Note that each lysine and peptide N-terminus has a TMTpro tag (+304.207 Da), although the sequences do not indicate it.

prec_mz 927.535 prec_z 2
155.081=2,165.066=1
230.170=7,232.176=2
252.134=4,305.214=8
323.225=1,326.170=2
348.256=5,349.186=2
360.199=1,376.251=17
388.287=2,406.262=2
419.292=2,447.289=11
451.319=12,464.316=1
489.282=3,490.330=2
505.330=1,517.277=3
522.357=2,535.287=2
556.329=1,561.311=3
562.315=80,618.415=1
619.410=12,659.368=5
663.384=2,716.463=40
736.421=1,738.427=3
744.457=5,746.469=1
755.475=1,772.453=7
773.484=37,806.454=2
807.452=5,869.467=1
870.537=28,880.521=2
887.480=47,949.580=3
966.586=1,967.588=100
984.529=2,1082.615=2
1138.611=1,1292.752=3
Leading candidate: AADPIDPPGPPAK
Confidence: 99%
Mods: only the fixed ones; Theoretical neutral mass: 1853.0544 Da
Matched peaks: 155.081 = internal PG | 252.134 = internal PPG | 305.214 = intact tag | 326.170 = internal DPI | 348.256 = a1 | 349.186 = internal PPGP | 376.251 = b1 | 419.292 = a2 | 447.289 = b2 | 451.319 = y1 | 505.330 = y2-NH3 | 517.277 = internal PPGPPA | 522.357 = y2 | 562.315 = b3 | 619.410 = y3 | 659.368 = b4 | 716.463 = y4 | 744.457 = a5 | 772.453 = b5 | 773.484 = y5 | 869.467 = b6-H2O | 870.537 = y6 | 887.480 = b6 | 967.588 = y7 | 984.529 = b7 | 1082.615 = y8 | 1138.611 = b9 | 1292.752 = y10

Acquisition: The origin of the sample is Mus musculus. Sample conditions: strain: C57BL/6J; genotype: wild type; mixed in run: ages 6, 15, 24 and 30 months. Enzyme used for proteolysis: trypsin. Instrument used: Orbitrap Fusion Lumos.